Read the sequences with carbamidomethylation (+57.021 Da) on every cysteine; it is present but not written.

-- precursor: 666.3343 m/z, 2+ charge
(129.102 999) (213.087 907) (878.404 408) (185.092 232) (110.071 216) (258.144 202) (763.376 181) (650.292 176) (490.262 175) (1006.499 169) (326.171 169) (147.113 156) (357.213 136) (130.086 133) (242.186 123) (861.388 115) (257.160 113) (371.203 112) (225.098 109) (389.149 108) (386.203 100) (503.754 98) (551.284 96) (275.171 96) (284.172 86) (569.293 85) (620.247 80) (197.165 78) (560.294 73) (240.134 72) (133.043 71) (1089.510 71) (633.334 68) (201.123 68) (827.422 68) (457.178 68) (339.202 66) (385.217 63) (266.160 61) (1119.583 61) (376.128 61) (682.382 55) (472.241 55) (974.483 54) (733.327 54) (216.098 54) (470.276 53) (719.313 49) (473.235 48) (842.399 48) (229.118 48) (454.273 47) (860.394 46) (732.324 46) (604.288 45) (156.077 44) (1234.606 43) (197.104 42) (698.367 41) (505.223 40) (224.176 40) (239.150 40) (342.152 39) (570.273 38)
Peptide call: PDLKDLCSQQK (secure, 99%)
Mods: only the fixed ones
Molecular formula: C55H94N16O20S
Theoretical neutral mass: 1330.6551 Da
Cleavages seen: 9 of 10
Observed mass: 1330.654 Da
Fragment annotation: 147.113 y1; 275.171 y2; 490.262 y4; 650.292 y5; 763.376 y6; 878.404 y7; 1006.499 y8; 503.754 y8++; 1119.583 y9; 560.294 y9++; 1234.606 y10; 213.087 b2; 326.171 b3; 569.293 b5; 682.382 b6; 129.102 y1-H2O; 130.086 y1-NH3; 257.160 y2-H2O; 258.144 y2-NH3; 385.217 y3-H2O; 386.203 y3-NH3; 473.235 y4-NH3; 860.394 y7-H2O; 551.284 b5-H2O; 185.092 a2; 201.123 int(DL-CO); 216.098 int(SQ); 229.118 int(DL); 376.128 int(CSQ); 389.149 int(DLC); 472.241 int(DLKD); 133.043 C(cam) immonium
Apparently also in the isolation window: KLDFGHYVSHK/2 at m/z 665.85, with 242.186 b2; 284.172 y2; 357.213 b3; 371.203 y3; 633.334 y5; 698.367 b6; 827.422 y7; 974.483 y8; 1089.510 y9

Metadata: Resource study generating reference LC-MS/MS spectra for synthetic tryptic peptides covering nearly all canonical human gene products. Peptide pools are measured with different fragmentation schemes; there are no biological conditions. Sample details: run type: standard. Frag. method: HCD. Material: synthetic peptides.